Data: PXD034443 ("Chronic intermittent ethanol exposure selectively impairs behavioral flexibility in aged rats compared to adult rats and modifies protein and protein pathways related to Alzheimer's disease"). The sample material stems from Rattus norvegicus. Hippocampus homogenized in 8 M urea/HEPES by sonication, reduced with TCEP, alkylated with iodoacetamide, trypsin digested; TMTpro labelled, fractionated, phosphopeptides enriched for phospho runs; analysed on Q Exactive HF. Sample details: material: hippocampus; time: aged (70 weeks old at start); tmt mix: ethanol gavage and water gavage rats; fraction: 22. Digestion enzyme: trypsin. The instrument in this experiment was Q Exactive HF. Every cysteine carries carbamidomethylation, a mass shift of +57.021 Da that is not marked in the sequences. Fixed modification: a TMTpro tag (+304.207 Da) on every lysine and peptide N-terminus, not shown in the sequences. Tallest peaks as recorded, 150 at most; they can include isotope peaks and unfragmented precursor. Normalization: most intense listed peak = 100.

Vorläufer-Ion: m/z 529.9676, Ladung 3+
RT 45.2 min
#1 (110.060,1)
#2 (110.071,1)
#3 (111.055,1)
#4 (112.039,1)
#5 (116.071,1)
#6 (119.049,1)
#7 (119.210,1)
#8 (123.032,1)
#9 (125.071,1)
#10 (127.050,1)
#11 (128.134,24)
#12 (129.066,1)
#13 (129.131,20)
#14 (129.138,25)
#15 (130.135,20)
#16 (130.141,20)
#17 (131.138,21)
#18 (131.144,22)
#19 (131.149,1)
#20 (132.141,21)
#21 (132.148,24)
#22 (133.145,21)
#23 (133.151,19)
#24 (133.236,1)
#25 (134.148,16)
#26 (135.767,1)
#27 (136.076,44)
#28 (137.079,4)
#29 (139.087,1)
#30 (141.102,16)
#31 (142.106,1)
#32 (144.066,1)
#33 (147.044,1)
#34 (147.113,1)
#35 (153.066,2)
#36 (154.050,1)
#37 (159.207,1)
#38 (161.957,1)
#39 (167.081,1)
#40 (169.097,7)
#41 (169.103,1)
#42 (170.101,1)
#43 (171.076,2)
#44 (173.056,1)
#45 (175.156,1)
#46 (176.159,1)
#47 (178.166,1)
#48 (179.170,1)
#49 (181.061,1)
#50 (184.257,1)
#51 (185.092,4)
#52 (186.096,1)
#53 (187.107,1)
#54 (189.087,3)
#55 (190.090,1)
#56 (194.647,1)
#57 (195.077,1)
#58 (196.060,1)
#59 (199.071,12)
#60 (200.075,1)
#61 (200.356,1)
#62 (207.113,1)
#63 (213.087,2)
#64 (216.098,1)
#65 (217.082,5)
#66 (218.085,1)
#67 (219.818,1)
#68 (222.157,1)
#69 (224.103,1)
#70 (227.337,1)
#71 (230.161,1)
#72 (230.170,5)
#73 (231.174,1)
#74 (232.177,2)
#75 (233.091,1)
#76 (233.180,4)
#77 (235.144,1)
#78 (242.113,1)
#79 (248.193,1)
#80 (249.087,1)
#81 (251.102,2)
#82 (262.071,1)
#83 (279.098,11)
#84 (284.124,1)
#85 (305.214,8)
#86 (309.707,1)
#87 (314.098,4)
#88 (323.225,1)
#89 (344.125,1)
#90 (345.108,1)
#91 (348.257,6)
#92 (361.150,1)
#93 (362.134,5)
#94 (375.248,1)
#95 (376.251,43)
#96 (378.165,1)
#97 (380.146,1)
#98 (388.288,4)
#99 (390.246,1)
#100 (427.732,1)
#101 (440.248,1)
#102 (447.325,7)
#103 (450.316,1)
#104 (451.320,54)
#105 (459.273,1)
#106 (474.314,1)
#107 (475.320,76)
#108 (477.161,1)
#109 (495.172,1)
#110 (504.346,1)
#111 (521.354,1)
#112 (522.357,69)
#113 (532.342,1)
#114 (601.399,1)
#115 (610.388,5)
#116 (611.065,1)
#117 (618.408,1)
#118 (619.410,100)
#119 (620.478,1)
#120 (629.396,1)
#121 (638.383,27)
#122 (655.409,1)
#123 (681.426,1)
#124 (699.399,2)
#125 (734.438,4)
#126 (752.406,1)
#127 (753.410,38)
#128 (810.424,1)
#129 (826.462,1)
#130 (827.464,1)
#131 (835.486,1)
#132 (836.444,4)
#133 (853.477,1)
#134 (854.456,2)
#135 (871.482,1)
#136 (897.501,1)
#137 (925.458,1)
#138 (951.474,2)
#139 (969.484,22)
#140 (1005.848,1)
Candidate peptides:
1. AVYDTDPAK - 0.99
Theoretical neutral mass: 1586.8801 Da
From protein: Glycolipid transfer protein (GLTP, B0BNM9)
Protein positions: 58-66
Neutral mass: 1586.881 Da
Peak assignments: tag reporter 128.13, tag reporter 129.13, tag reporter 129.14, tag reporter 130.14, tag reporter 130.14, tag reporter 131.14, tag reporter 131.14, tag reporter 131.15, tag reporter 132.14, tag reporter 132.15, tag reporter 133.15, tag reporter 133.15, tag reporter 134.15, Imm-Y 136.08, Imm-Y 13C 137.08, internal-PA-28 141.10, internal-PA-28 13C 142.11, internal-PA 169.10, internal-PA 13C 170.10, internal-DP-28 185.09, internal-DP-28 13C 186.10, internal-DT-28 189.09, internal-DT-28 13C 190.09, internal-DT-18 199.07, internal-DT-18 13C 200.08, internal-DP 213.09, internal-DT 217.08, internal-DT 13C 218.09, internal-YD-28 251.10, internal-YD 279.10, internal-DPA 284.12, cleaved tag 305.21, a1 348.26, internal-YDT-18 362.13, b1 376.25, internal-VYD 378.17, internal-YDT 380.15, a2 447.33, y1 451.32, b2 475.32, internal-YDTD 495.17, y2-18 504.35, y2 522.36, y3-18 601.40, a3 610.39, y3 619.41, b3 638.38, y4 734.44, b4 753.41, a5 826.46, a5 13C 827.46, y5 835.49, b5-18 836.44, b5 854.46, b6-18 951.47, b6 969.48